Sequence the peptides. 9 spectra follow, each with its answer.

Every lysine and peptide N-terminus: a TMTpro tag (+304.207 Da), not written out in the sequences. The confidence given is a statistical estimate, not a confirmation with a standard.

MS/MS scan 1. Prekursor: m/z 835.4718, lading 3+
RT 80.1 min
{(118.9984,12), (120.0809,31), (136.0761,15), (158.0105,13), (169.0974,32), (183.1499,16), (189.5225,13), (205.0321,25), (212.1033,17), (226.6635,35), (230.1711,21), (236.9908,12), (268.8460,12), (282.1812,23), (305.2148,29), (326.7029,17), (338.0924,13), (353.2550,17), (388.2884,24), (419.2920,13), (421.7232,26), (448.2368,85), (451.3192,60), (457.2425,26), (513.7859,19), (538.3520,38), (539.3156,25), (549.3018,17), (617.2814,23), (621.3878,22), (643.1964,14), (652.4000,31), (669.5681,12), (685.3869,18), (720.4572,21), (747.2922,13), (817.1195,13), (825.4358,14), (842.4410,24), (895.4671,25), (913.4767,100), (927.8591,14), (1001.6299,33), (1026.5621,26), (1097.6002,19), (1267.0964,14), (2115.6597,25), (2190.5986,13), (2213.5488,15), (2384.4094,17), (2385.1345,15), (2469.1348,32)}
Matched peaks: 451.3192 [y1]; 538.3520 [y2]; 685.3869 [y3]; 539.3156 [b2]; 652.4000 [b3]; 842.4410 [b5]; 913.4767 [b6]; 1026.5621 [b7]; 1097.6002 [b8]; 621.3878 [y3-CH4SO]; 720.4572 [y4-CH4SO]; 1001.6299 [y7-CH4SO]; 895.4671 [b6-H2O]; 282.1812 [internal ALP]; 136.0761 [immonium Y]; 305.2148 [intact tag]
Candidate: YAICSALAASALPALVM[Oxidation]SK
Reliability: 99%
PTMs: oxidation on M17
Elemental formula: C100[13C]14H192N22[15N]4O31S2
Calculated monoisotopic mass: 2503.4039 Da
Error: -4.1 ppm
Species: Homo sapiens
Neutral mass: 2503.394 Da

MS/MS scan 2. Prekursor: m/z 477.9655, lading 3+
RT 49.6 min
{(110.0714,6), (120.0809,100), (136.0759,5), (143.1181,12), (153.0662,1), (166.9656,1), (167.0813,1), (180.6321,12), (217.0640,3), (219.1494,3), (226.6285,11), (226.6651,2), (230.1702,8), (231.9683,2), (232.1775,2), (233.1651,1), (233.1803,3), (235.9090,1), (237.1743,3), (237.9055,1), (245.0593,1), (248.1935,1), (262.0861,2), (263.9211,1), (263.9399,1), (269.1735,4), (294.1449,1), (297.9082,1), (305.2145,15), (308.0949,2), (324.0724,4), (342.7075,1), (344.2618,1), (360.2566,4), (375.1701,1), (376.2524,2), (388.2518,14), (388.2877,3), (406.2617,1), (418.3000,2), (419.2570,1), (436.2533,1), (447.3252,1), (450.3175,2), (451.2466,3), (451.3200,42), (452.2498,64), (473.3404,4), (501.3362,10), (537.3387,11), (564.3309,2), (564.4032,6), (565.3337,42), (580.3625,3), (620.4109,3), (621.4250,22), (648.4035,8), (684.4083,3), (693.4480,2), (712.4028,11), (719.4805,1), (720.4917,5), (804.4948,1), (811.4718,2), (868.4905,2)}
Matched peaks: 451.3200 [y1]; 564.4032 [y2]; 621.4250 [y3]; 720.4917 [y4]; 452.2498 [b1]; 565.3337 [b2]; 712.4028 [b3]; 811.4718 [b4]; 868.4905 [b5]; 501.3362 [b2-CH4SO]; 648.4035 [b3-CH4SO]; 804.4948 [b5-CH4SO]; 537.3387 [a2]; 684.4083 [a3]; 120.0809 [immonium F]; 305.2145 [intact tag]
Candidate: M[Oxidation]IFVGIK
Reliability: 99%
PTMs: oxidation on M1
Elemental formula: C55[13C]14H116N10[15N]4O15S
Calculated monoisotopic mass: 1430.8816 Da
Error: -4.9 ppm
Species: Homo sapiens
Neutral mass: 1430.875 Da

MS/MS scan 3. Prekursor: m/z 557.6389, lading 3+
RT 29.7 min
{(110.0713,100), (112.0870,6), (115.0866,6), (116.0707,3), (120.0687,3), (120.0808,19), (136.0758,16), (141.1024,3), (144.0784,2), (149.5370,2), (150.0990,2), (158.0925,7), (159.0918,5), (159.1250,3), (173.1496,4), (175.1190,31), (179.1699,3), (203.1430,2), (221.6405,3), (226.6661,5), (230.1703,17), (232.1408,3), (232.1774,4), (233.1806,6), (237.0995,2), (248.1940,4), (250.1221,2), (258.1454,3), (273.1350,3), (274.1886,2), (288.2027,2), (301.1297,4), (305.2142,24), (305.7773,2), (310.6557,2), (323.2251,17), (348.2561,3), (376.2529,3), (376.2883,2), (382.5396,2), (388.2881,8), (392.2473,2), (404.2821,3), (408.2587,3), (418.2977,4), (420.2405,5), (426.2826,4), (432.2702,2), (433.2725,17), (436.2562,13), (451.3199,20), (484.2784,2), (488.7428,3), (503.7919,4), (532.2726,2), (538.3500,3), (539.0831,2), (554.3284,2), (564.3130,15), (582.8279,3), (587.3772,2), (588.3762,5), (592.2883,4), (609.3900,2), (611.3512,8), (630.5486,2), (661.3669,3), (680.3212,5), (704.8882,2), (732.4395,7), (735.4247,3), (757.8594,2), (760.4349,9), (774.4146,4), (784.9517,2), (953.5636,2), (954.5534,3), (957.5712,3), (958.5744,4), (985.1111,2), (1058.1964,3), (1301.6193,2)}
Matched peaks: 451.3199 [y1]; 554.3284 [y2]; 611.3512 [y3]; 774.4146 [y4]; 433.2725 [b1]; 564.3130 [b2]; 661.3669 [b3]; 760.4349 [b4]; 732.4395 [a4]; 110.0713 [immonium H]; 136.0758 [immonium Y]; 305.2142 [intact tag]
Candidate: QMPVHYGCK
Reliability: 99%
PTMs: only the fixed ones
Elemental formula: C62[13C]14H121N15[15N]4O18S2
Calculated monoisotopic mass: 1669.8929 Da
Error: +1.1 ppm
Species: Homo sapiens
Neutral mass: 1669.895 Da

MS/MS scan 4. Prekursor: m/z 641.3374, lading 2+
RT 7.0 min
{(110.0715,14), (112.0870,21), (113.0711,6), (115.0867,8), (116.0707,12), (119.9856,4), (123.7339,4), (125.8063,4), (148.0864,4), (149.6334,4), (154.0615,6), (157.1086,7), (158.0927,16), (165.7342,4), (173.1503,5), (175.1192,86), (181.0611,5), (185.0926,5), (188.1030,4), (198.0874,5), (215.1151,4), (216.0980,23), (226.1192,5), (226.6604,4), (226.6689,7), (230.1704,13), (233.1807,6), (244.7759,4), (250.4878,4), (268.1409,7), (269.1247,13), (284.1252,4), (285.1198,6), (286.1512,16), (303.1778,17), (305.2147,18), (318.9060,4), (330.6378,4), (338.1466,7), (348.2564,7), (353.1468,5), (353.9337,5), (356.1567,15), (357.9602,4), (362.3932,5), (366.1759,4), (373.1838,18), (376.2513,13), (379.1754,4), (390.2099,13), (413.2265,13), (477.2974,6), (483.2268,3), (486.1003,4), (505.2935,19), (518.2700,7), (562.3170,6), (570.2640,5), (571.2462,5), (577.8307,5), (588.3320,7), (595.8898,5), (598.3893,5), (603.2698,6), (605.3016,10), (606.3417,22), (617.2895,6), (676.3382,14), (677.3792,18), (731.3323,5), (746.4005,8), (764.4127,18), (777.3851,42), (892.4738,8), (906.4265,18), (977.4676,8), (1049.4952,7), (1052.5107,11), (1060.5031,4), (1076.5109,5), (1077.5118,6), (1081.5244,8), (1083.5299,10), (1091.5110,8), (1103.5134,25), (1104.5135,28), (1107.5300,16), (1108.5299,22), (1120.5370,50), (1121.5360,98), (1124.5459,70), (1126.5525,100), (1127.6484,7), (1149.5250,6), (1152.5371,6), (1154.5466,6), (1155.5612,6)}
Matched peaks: 175.1192 [y1]; 303.1778 [y2]; 390.2099 [y3]; 518.2700 [y4]; 605.3016 [y5]; 676.3382 [y6]; 777.3851 [y7]; 906.4265 [y8]; 376.2513 [b1]; 505.2935 [b2]; 606.3417 [b3]; 677.3792 [b4]; 764.4127 [b5]; 892.4738 [b6]; 157.1086 [y1-H2O]; 158.0927 [y1-NH3]; 286.1512 [y2-NH3]; 373.1838 [y3-NH3]; 588.3320 [b3-H2O]; 746.4005 [b5-H2O]; 348.2564 [a1]; 477.2974 [a2]; 112.0870 [immonium R-NH3]; 305.2147 [intact tag]
Candidate: AETASQSQR
Reliability: 99%
PTMs: only the fixed ones
Elemental formula: C45[13C]7H89N15[15N]2O20
Calculated monoisotopic mass: 1280.6645 Da
Error: -3.3 ppm
Species: Homo sapiens
Neutral mass: 1280.660 Da

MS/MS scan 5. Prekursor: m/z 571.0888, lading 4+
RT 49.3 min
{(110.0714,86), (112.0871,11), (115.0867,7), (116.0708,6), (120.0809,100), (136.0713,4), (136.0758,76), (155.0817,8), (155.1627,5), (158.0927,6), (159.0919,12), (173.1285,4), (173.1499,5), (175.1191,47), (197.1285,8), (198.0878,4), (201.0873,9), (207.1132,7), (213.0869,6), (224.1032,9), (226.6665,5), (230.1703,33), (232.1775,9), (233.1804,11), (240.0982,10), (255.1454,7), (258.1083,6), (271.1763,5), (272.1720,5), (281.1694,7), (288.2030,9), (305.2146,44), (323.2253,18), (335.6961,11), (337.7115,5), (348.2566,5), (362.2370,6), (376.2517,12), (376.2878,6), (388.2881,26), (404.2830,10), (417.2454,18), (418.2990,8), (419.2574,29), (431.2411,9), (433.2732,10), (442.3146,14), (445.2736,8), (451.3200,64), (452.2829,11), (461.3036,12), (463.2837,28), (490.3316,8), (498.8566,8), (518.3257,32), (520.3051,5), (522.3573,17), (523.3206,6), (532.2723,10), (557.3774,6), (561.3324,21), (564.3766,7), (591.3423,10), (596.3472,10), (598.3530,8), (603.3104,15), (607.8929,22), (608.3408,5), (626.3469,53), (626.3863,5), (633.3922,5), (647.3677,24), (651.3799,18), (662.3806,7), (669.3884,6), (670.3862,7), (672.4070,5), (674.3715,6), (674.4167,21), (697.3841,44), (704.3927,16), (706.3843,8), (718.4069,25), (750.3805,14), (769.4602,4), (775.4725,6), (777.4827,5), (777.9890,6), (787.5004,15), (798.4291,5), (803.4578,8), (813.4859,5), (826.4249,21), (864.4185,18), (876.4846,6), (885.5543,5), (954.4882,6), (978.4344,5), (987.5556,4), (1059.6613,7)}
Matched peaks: 451.3200 [y1]; 442.3146 [y2^2]; 498.8566 [y3^2]; 564.3766 [y4^2]; 607.8929 [y5^2]; 376.2517 [b1]; 463.2837 [b2]; 626.3469 [b3]; 697.3841 [b4]; 826.4249 [b5]; 954.4882 [b6]; 445.2736 [b2-H2O]; 608.3408 [b3-H2O]; 348.2566 [a1]; 598.3530 [a3]; 669.3884 [a4]; 798.4291 [a5]; 136.0758 [immonium Y]; 305.2146 [intact tag]
Candidate: ASYAEQLSMLKK
Reliability: 99%
PTMs: only the fixed ones
Elemental formula: C84[13C]21H176N18[15N]6O28S
Calculated monoisotopic mass: 2280.3333 Da
Error: -3.2 ppm
Species: Homo sapiens
Neutral mass: 2280.326 Da

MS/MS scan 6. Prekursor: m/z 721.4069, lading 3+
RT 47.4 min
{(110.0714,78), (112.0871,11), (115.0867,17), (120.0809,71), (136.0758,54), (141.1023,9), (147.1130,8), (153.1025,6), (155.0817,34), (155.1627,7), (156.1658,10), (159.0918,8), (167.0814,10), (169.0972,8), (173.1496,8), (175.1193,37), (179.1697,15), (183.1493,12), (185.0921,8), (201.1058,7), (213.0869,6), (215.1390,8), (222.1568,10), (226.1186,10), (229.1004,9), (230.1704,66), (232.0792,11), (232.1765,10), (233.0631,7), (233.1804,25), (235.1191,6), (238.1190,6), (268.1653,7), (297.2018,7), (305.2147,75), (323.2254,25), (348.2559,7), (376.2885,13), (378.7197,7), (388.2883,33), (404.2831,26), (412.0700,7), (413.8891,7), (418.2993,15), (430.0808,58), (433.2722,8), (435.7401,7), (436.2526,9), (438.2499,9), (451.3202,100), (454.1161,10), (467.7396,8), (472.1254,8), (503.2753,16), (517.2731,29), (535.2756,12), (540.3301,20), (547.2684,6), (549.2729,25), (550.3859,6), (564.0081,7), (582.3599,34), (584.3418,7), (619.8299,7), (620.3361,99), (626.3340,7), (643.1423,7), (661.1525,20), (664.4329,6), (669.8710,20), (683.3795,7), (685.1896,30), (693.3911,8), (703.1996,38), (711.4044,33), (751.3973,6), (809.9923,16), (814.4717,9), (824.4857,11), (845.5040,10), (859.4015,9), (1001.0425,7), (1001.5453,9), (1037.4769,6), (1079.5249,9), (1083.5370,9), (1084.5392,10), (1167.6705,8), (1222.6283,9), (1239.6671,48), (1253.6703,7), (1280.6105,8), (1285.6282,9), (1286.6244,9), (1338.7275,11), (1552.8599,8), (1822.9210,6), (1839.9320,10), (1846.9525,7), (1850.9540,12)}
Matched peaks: 451.3202 [y1]; 582.3599 [y2]; 711.4044 [y3]; 824.4857 [y4]; 1239.6671 [b9]; 620.3361 [b9^2]; 1338.7275 [b10]; 669.8710 [b10^2]; 693.3911 [y3-H2O]; 1222.6283 [b9-NH3]; 112.0871 [immonium R-NH3]; 120.0809 [immonium F]; 305.2147 [intact tag]
Candidate: RLGFATSSDVIEMK
Reliability: 90%
PTMs: only the fixed ones
Elemental formula: C83[13C]14H162N20[15N]4O28S
Calculated monoisotopic mass: 2161.2062 Da
Error: -3.4 ppm
Species: Homo sapiens
Neutral mass: 2161.199 Da

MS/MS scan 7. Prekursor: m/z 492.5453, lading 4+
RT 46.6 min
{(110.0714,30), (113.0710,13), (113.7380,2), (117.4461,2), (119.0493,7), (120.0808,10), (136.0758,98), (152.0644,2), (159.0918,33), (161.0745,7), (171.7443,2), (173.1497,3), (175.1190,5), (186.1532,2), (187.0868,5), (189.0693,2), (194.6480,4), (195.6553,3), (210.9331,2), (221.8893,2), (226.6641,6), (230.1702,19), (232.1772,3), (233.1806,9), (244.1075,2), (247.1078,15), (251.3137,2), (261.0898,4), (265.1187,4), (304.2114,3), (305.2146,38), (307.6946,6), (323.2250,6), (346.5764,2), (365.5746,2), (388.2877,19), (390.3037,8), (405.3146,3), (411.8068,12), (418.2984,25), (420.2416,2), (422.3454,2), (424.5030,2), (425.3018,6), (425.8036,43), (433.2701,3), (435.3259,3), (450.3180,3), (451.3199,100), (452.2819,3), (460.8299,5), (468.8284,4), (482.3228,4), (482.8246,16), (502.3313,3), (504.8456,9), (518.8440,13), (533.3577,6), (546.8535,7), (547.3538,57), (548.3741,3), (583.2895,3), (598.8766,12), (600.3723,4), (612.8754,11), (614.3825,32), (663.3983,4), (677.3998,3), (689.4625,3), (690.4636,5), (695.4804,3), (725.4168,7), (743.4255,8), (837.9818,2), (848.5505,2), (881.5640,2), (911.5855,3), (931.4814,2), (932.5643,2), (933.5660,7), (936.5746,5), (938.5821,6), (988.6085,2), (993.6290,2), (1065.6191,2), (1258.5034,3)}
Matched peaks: 451.3199 [y1]; 614.3825 [y2]; 307.6946 [y2^2]; 743.4255 [y3]; 931.4814 [y5]; 418.2984 [b1]; 425.8036 [b2^2]; 518.8440 [b3^2]; 547.3538 [b4^2]; 612.8754 [b5^2]; 677.3998 [b6^2]; 725.4168 [y3-H2O]; 390.3037 [a1]; 161.0745 [internal GM-CO]; 189.0693 [internal GM]; 244.1075 [internal WG]; 261.0898 [internal ME]; 136.0758 [immonium Y]; 159.0918 [immonium W]; 305.2146 [intact tag]
Candidate: LKWGMEYK
Reliability: 99%
PTMs: only the fixed ones
Elemental formula: C74[13C]21H150N14[15N]6O21S
Calculated monoisotopic mass: 1966.1532 Da
Error: -0.5 ppm
Species: Homo sapiens
Neutral mass: 1966.152 Da

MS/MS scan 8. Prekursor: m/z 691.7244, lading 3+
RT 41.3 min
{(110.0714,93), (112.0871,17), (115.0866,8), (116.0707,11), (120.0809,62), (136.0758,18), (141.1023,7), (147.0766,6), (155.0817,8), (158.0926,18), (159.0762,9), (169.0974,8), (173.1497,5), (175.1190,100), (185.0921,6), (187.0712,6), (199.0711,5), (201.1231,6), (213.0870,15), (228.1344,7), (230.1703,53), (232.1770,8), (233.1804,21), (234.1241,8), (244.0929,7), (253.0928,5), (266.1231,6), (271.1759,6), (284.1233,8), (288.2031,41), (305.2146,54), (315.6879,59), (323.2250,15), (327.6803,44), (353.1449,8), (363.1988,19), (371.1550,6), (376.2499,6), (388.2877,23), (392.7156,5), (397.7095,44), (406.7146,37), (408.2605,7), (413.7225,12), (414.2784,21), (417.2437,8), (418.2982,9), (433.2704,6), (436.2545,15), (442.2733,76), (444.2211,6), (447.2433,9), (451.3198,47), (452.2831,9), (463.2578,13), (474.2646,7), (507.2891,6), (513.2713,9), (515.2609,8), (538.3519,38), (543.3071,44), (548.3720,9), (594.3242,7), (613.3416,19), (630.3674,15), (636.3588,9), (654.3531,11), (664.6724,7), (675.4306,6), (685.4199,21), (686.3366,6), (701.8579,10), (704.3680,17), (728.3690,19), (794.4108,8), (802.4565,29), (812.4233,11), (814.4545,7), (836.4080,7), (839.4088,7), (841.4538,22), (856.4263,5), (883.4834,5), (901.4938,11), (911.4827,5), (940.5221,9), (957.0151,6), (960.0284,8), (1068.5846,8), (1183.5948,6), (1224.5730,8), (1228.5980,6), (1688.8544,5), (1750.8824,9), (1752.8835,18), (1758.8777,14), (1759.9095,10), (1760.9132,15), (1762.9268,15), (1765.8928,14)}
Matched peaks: 175.1190 [y1]; 288.2031 [y2]; 802.4565 [y7]; 436.2545 [b1]; 507.2891 [b2]; 594.3242 [b3]; 839.4088 [b5]; 636.3588 [b6^2]; 158.0926 [y1-NH3]; 271.1759 [y2-NH3]; 408.2605 [a1]; 112.0871 [immonium R-NH3]; 120.0809 [immonium F]; 305.2146 [intact tag]
Candidate: MASMNKPAFQAIR
Reliability: 99%
PTMs: only the fixed ones
Elemental formula: C79[13C]14H155N21[15N]4O23S2
Calculated monoisotopic mass: 2072.1520 Da
Error: -0.3 ppm
Species: Homo sapiens
Neutral mass: 2072.151 Da

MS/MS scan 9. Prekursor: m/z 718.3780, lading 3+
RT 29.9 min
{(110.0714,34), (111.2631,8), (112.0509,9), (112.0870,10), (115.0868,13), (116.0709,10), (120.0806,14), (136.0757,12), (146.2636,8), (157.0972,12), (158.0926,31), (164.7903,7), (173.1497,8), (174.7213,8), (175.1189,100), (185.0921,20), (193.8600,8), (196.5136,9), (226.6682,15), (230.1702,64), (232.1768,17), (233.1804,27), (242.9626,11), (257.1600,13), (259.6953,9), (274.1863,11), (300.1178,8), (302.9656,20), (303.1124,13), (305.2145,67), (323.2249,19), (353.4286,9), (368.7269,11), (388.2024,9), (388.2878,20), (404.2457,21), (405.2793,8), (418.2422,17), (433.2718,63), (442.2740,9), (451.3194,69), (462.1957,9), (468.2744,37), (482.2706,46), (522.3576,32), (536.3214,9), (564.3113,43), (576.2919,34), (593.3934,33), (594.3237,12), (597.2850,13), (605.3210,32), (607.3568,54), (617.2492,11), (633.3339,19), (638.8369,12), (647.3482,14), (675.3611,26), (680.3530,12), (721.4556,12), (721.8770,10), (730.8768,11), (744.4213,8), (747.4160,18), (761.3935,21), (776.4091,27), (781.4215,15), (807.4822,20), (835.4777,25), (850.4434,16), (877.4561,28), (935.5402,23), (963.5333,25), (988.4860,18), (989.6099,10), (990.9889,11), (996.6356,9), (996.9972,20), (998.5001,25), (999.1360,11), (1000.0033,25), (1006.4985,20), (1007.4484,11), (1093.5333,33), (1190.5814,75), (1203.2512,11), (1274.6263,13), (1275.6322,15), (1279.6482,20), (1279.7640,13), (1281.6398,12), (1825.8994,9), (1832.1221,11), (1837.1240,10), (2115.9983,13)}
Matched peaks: 175.1189 [y1]; 274.1863 [y2]; 576.2919 [y5]; 675.3611 [y6]; 776.4091 [y7]; 877.4561 [y8]; 1006.4985 [y9]; 1093.5333 [y10]; 1190.5814 [y11]; 835.4777 [b5]; 418.2422 [b5^2]; 963.5333 [b6]; 482.2706 [b6^2]; 638.8369 [b9^2]; 158.0926 [y1-NH3]; 257.1600 [y2-NH3]; 388.2024 [y3-NH3]; 988.4860 [y9-H2O]; 747.4160 [b4-NH3]; 680.3530 [b10-H2O^2]; 730.8768 [b11-H2O^2]; 807.4822 [a5]; 935.5402 [a6]; 303.1124 [internal GNM]; 112.0870 [immonium R-NH3]; 305.2145 [intact tag]
Candidate: RMTAAQPSETTVGNMVR
Reliability: 99%
PTMs: only the fixed ones
Elemental formula: C82[13C]7H154N26[15N]2O29S2
Calculated monoisotopic mass: 2152.1053 Da
Error: +3.2 ppm
Species: Homo sapiens
Neutral mass: 2152.112 Da

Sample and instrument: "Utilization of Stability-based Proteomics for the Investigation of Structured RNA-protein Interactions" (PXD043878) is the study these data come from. The material is from Homo sapiens. Recorded for this sample: strain: LNCaP; material: nuclear lysate. Protein digestion was performed with trypsin. Instrument used: Orbitrap Exploris 480. Fragmentation used: HCD.